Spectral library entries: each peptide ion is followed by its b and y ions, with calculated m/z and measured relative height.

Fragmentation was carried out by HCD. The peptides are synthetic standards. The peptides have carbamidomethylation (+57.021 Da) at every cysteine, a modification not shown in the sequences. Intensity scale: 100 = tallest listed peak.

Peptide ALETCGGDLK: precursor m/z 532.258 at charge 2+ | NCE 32
(147.1128 : 13) <y1>
(185.1284 : 70) <b2>
(260.1969 : 30) <y2>
(314.1711 : 8) <b3>
(325.1523 : 7) <y6²⁺>
(375.2238 : 3) <y3>
(375.6762 : 4) <y7²⁺>
(415.2187 : 3) <b4>
(432.2453 : 8) <y4>
(440.1975 : 1) <y8²⁺>
(489.2667 : 35) <y5>
(496.7395 : 3) <y9²⁺>
(575.2494 : 1) <b5>
(632.2708 : 3) <b6>
(649.2974 : 36) <y6>
(750.3451 : 81) <y7>
(804.3193 : 1) <b8>
(879.3876 : 100) <y8>
(992.4717 : 4) <y9>

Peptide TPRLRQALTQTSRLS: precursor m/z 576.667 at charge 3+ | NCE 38
(106.0499 : 36) <y1>
(199.1077 : 12) <b2>
(219.1339 : 18) <y2>
(312.7007 : 28) <b5²⁺>
(355.2088 : 5) <b3>
(375.2350 : 6) <y3>
(376.7299 : 12) <b6²⁺>
(412.2485 : 8) <b7²⁺>
(462.2671 : 30) <y4>
(468.7905 : 12) <b8²⁺>
(519.3143 : 23) <b9²⁺>
(563.3148 : 82) <y5>
(583.3436 : 34) <b10²⁺>
(630.8546 : 11) <y11²⁺>
(633.8675 : 17) <b11²⁺>
(677.3835 : 11) <b12²⁺>
(687.3966 : 36) <y12²⁺>
(691.3734 : 83) <y6>
(792.4210 : 100) <y7>
(905.5051 : 18) <y8>
(976.5422 : 14) <y9>
(1104.6007 : 7) <y10>

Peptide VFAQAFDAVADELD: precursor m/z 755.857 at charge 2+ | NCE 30
(134.0448 : 29) <y1>
(247.1288 : 100) <y2>
(318.1812 : 23) <b3>
(446.2398 : 18) <b4>
(517.2769 : 24) <b5>
(562.2355 : 16) <y5>
(661.3039 : 27) <y6>
(664.3453 : 17) <b6>
(779.3723 : 20) <b7>
(850.4094 : 94) <b8>
(949.4778 : 49) <b9>
(1264.5692 : 11) <y12>
(1264.5845 : 11) <b12>

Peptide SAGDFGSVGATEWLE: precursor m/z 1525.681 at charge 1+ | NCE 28
(447.2238 : 37) <y3>
(478.1932 : 29) <b5>
(535.2147 : 48) <b6>
(622.2467 : 45) <b7>
(677.3141 : 35) <y5>
(721.3151 : 95) <b8>
(778.3366 : 33) <b9>
(805.3727 : 55) <y7>
(849.3737 : 76) <b10>
(904.4411 : 57) <y8>
(950.4214 : 34) <b11>
(1048.4945 : 36) <y10>
(1079.4640 : 100) <b12>
(1265.5433 : 62) <b13>
(1378.6273 : 66) <b14>

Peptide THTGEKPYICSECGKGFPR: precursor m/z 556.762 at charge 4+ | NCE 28
(175.1190 : 2) <y1>
(239.1139 : 52) <b2>
(272.1717 : 3) <y2>
(331.1927 : 2) <y6²⁺>
(340.1616 : 7) <b3>
(376.1903 : 2) <b7²⁺>
(397.1830 : 1) <b4>
(399.8428 : 1) <y10³⁺>
(411.2080 : 9) <y7²⁺>
(419.2401 : 2) <y3>
(457.7220 : 2) <b8²⁺>
(475.7293 : 1) <y8²⁺>
(476.2616 : 15) <y4>
(514.2640 : 3) <b9²⁺>
(519.2453 : 5) <y9²⁺>
(524.2429 : 25) <y13³⁺>
(526.2256 : 6) <b5>
(566.9412 : 5) <y14³⁺>
(594.2793 : 2) <b10²⁺>
(599.2606 : 22) <y10²⁺>
(604.3566 : 2) <y5>
(609.9554 : 1) <y15³⁺>
(628.9626 : 16) <y16³⁺>
(637.7953 : 1) <b11²⁺>
(654.3206 : 8) <b6>
(655.8026 : 19) <y11²⁺>
(661.3780 : 4) <y6>
(662.6451 : 100) <y17³⁺>
(708.3314 : 2) <y18³⁺>
(737.3343 : 10) <y12²⁺>
(782.3320 : 1) <b13²⁺>
(785.8607 : 32) <y13²⁺>
(821.4087 : 3) <y7>
(849.9081 : 2) <y14²⁺>
(914.4294 : 2) <y15²⁺>
(914.4366 : 2) <b8>
(942.9402 : 1) <y16²⁺>
(950.4512 : 2) <y8>
(1037.4833 : 2) <y9>
(1197.5139 : 1) <y10>

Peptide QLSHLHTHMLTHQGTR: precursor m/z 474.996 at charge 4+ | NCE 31
(175.1190 : 19) <y1>
(242.1499 : 7) <b2>
(299.6564 : 33) <y5²⁺>
(333.1881 : 58) <y3>
(350.1803 : 21) <y6²⁺>
(360.8504 : 7) <y9³⁺>
(394.5330 : 10) <y10³⁺>
(406.7223 : 9) <y7²⁺>
(440.2193 : 22) <y11³⁺>
(461.2467 : 65) <y4>
(466.2408 : 100) <b4>
(472.2426 : 22) <y8²⁺>
(477.9140 : 18) <y12³⁺>
(523.6003 : 7) <y13³⁺>
(540.7720 : 22) <y9²⁺>
(541.2720 : 24) <b14³⁺>
(552.6110 : 49) <y14³⁺>
(591.2958 : 28) <y10²⁺>
(598.3056 : 20) <y5>
(659.8253 : 11) <y11²⁺>
(699.3533 : 28) <y6>
(716.3673 : 12) <y12²⁺>
(812.4373 : 11) <y7>
(943.4778 : 21) <y8>

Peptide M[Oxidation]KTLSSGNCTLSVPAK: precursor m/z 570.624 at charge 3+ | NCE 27
(147.1128 : 13) <y1>
(218.1499 : 7) <y2>
(276.1376 : 11) <b2>
(307.6972 : 3) <y6²⁺>
(315.2027 : 100) <y3>
(358.2211 : 1) <y7²⁺>
(361.1811 : 3) <b7²⁺>
(377.1853 : 4) <b3>
(414.2711 : 15) <y4>
(418.2025 : 16) <b8²⁺>
(438.2364 : 13) <y8²⁺>
(490.2694 : 10) <b4>
(495.2579 : 3) <y9²⁺>
(498.2179 : 17) <b9²⁺>
(501.3031 : 55) <y5>
(548.7417 : 5) <b10²⁺>
(577.3014 : 8) <b5>
(605.2838 : 2) <b11²⁺>
(614.3872 : 63) <y6>
(648.7997 : 2) <b12²⁺>
(664.3334 : 5) <b6>
(715.4349 : 53) <y7>
(721.3549 : 13) <b7>
(835.3978 : 19) <b8>
(875.4655 : 16) <y8>
(989.5084 : 2) <y9>
(995.4285 : 3) <b9>
(1046.5299 : 1) <y10>
(1096.4762 : 2) <b10>

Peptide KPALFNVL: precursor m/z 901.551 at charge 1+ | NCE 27
(226.1550 : 7) <b2>
(297.1921 : 12) <b3>
(410.2762 : 35) <b4>
(492.2816 : 2) <y4>
(557.3446 : 43) <b5>
(605.3657 : 3) <y5>
(671.3875 : 29) <b6>
(676.4028 : 2) <y6>
(770.4559 : 100) <b7>
(773.4556 : 22) <y7>

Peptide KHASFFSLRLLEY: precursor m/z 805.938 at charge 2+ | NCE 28
(182.0812 : 9) <y1>
(266.1612 : 17) <b2>
(311.1237 : 2) <y2>
(337.1983 : 6) <b3>
(424.2303 : 3) <b4>
(537.2919 : 8) <y4>
(537.7958 : 3) <b9²⁺>
(571.2987 : 4) <b5>
(594.3378 : 2) <b10²⁺>
(650.8799 : 9) <b11²⁺>
(693.3930 : 2) <y5>
(715.4012 : 20) <b12²⁺>
(741.8906 : 62) <y12²⁺>
(805.3992 : 100) <b7>
(893.5091 : 7) <y7>
(1040.5775 : 8) <y8>
(1074.5844 : 2) <b9>
(1187.6459 : 7) <y9>
(1274.6780 : 15) <y10>
(1300.7524 : 4) <b11>
(1345.7151 : 25) <y11>
(1482.7739 : 2) <y12>

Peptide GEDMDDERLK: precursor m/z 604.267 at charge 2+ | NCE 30
(147.1128 : 38) <y1>
(187.0713 : 59) <b2>
(260.1969 : 13) <y2>
(302.0983 : 86) <b3>
(388.2009 : 7) <y6²⁺>
(416.2980 : 22) <y3>
(453.7211 : 46) <y7²⁺>
(511.2346 : 100) <y8²⁺>
(545.3406 : 57) <y4>
(548.1657 : 7) <b5>
(575.7559 : 12) <y9²⁺>
(660.3675 : 56) <y5>
(775.3945 : 100) <y6>
(906.4349 : 39) <y7>
(948.3364 : 11) <b8>
(1021.4619 : 69) <y8>

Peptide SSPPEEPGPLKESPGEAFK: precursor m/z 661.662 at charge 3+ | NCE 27
(147.1128 : 8) <y1>
(175.0713 : 17) <b2>
(294.1812 : 3) <y2>
(324.6712 : 2) <y6²⁺>
(365.2183 : 6) <y3>
(496.7560 : 6) <y9²⁺>
(630.3351 : 6) <y12²⁺>
(648.3351 : 12) <y6>
(678.8615 : 24) <y13²⁺>
(735.3672 : 10) <y7>
(743.3828 : 5) <y14²⁺>
(807.9041 : 9) <y15²⁺>
(856.4305 : 100) <y16²⁺>
(864.4098 : 14) <y8>
(904.9569 : 78) <y17²⁺>
(992.5048 : 5) <y9>
(1356.7158 : 3) <y13>

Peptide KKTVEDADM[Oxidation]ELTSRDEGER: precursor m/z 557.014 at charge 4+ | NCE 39
(129.1022 : 96) <b2²⁺>
(175.1190 : 65) <y1>
(181.0951 : 2) <y3²⁺>
(257.1972 : 14) <b2>
(258.1448 : 2) <b7³⁺>
(304.1616 : 3) <y2>
(351.1951 : 5) <b6²⁺>
(358.2449 : 3) <b3>
(361.1830 : 27) <y3>
(381.1805 : 4) <y6²⁺>
(386.7136 : 2) <b7²⁺>
(424.6965 : 22) <y7²⁺>
(444.2271 : 9) <b8²⁺>
(446.8700 : 2) <y11³⁺>
(457.3133 : 6) <b4>
(475.2203 : 96) <y8²⁺>
(490.2256 : 43) <y4>
(531.7623 : 100) <y9²⁺>
(586.3559 : 12) <b5>
(596.2836 : 86) <y10²⁺>
(605.2526 : 15) <y5>
(638.8081 : 9) <b11²⁺>
(669.8013 : 20) <y11²⁺>
(701.3828 : 7) <b6>
(762.8334 : 5) <y13²⁺>
(772.4199 : 7) <b7>
(887.4469 : 10) <b8>
(934.4023 : 3) <y16²⁺>